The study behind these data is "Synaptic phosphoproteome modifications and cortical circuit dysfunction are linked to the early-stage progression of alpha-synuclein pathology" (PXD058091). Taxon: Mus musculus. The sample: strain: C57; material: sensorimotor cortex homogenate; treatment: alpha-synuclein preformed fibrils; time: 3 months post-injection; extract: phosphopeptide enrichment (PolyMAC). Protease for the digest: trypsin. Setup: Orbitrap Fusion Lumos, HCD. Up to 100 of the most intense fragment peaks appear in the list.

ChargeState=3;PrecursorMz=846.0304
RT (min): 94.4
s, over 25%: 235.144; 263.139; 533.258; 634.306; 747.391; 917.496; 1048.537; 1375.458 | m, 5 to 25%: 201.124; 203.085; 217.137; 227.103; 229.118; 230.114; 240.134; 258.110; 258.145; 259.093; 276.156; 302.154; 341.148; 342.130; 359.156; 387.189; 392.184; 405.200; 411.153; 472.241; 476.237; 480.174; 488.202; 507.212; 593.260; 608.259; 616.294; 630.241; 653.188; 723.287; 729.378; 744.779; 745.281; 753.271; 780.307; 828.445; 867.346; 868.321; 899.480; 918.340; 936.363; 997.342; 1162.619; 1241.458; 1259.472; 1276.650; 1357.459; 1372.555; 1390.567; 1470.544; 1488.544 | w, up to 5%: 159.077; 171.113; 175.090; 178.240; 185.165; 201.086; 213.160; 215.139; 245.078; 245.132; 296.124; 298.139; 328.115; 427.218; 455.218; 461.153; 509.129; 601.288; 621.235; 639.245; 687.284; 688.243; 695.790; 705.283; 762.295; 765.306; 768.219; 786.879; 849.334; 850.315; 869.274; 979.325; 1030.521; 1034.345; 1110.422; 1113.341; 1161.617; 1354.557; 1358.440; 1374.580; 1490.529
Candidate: YVEDTDGSS(+79.97)PEDLMAVLTGAEEK, 95%
Modified residues: phosphorylation on S9
Mass error: +3.2 ppm
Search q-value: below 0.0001
Protein: Reticulon-3 (Rtn3, Q9ES97)
Protein positions: 589-611
Protein's organism: Mus musculus
Measured neutral mass: 2535.069 Da
Order taken from the database: Y1-V2, P10-E11, A15-V16, E22-K23
Fragment matches:
* 634.306 = y6
* 747.391 = y7
* 533.258 = y5
* 917.496 = y9
* 235.144 = a2
* 1375.458 = b12
* 1048.537 = y10
* 263.139 = b2
* 276.156 = y2
* 258.145 = y2-H2O
* 342.130 = int(PED)
* 387.189 = y3-H2O
* 476.237 = y4
* 405.200 = y3
* 1488.544 = b13
* 723.287 = b6
* 359.156 = int(TGAE)
* 392.184 = b3
* 729.378 = y7-H2O
* 936.363 = b9-H3PO4
* 507.212 = b4
* 780.307 = b7
* 227.103 = int(PE)
* 608.259 = b5
* 1357.459 = b12-H2O
* 302.154 = int(MAV)
* 867.346 = b8
* 203.085 = int(MA)
* 259.093 = int(EE)
* 229.118 = int(VE)
* 201.124 = int(VE-CO)
* 1470.544 = b13-H2O
* 899.480 = y9-H2O
* 1162.619 = y11 13C
* 230.114 = int(TGA)
* 258.110 = int(GAE)
* 1276.650 = y12
* 828.445 = y8-H2O
* 616.294 = y6-H2O
* 1390.567 = b13-H3PO4
* 185.165 = int(VL-CO)
* 455.218 = int(PEDL)
* 1161.617 = y11
* 175.090 = int(MA-CO)
* 849.334 = b8-H2O
* 171.113 = int(AV)
* 215.139 = int(LT)
* 461.153 = int(EDTD)
* 201.086 = int(AE)
* 509.129 = int(S(+79.97)PED)
* 245.078 = int(ED)
* 762.295 = b7-H2O
* 159.077 = int(TG)
* 1034.345 = b9
* 213.160 = int(VL)
* 1030.521 = y10-H2O
* 245.132 = b2-H2O